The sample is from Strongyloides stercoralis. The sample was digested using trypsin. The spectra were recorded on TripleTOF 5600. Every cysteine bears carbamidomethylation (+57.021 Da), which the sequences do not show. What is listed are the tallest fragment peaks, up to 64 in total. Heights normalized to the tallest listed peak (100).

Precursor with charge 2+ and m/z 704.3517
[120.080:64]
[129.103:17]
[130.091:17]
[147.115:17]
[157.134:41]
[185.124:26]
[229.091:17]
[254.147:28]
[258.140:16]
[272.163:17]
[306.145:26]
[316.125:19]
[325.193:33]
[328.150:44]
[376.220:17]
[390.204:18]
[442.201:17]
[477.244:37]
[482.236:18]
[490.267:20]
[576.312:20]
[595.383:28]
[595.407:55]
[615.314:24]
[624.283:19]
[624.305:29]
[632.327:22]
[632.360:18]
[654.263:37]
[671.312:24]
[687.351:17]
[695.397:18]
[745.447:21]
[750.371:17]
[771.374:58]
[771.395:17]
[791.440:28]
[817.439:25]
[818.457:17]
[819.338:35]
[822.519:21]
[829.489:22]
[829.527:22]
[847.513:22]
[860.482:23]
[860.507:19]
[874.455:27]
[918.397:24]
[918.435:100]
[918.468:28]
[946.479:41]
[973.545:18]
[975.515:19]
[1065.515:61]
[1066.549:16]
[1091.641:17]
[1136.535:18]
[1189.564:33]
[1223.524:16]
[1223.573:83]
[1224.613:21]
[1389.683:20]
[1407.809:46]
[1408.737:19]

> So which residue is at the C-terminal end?
Lysine, i.e. K.

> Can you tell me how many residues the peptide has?
12 residues in total.

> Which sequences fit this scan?
  ALSAFFFFSNEK	99%

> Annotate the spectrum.
147.115	y1
390.204	y3
477.244	y4
624.305	y5
771.374	y6
918.435	y7
1065.515	y8
1136.535	y9
1223.573	y10
272.163	b3
490.267	b5
129.103	y1-H2O
258.140	y2-H2O
254.147	b3-H2O
325.193	b4-H2O
157.134	a2
120.080	Imm-F

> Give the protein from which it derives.
HMG box domain-containing protein (A0AAF5D4E1), residues 100 to 111 (other genes whose proteins hold it: 1).

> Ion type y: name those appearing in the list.
y1, y3, y4, y5, y6, y7, y8, y9 and y10.